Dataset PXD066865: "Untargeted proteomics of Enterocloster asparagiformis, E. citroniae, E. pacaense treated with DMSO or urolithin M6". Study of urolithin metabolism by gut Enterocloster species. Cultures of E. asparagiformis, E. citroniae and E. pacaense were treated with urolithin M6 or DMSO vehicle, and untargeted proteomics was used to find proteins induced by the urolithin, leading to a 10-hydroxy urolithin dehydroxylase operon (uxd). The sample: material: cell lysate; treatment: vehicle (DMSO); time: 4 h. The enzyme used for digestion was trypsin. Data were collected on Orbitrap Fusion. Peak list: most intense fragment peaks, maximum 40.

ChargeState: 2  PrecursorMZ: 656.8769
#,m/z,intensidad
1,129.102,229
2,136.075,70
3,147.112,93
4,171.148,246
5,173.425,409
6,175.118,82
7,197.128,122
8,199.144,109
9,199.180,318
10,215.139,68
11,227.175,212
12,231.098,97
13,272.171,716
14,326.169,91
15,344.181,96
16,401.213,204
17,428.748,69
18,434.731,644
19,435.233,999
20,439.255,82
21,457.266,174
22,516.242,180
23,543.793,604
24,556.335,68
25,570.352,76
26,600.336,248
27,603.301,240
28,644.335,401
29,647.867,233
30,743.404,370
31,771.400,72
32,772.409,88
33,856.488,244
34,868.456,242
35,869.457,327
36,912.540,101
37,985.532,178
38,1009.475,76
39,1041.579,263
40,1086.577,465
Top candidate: ILTELVKDEPR
P(correct): 99%
Not ruled out: -
Formula: C58H101N15O19 | Mass error: -0.4 ppm | Bonds covered: 10 of 10 | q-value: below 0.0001 | Protein match: Ion-translocating oxidoreductase complex subunit C (rsxC, A0ABV1DFK0) | Species: Enterocloster hominis | Neutral mass: 1311.739 Da | Stretches of unproven order: none
Marked peaks: 175.118 -> y1, 272.171 -> y2, 401.213 -> y3, 516.242 -> y4, 644.335 -> y5, 743.404 -> y6, 856.488 -> y7, 428.748 -> y7(2+), 985.532 -> y8, 1086.577 -> y9, 543.793 -> y9(2+), 600.336 -> y10(2+), 227.175 -> b2, 457.266 -> b4, 570.352 -> b5, 912.540 -> b8, 1041.579 -> b9, 439.255 -> b4-H2O, 199.180 -> a2, 647.867 -> precursor-H2O(2+), 197.128 -> LT-H2O internal, 215.139 -> LT internal, 231.098 -> TE internal, 326.169 -> LTE-H2O internal, 344.181 -> LTE internal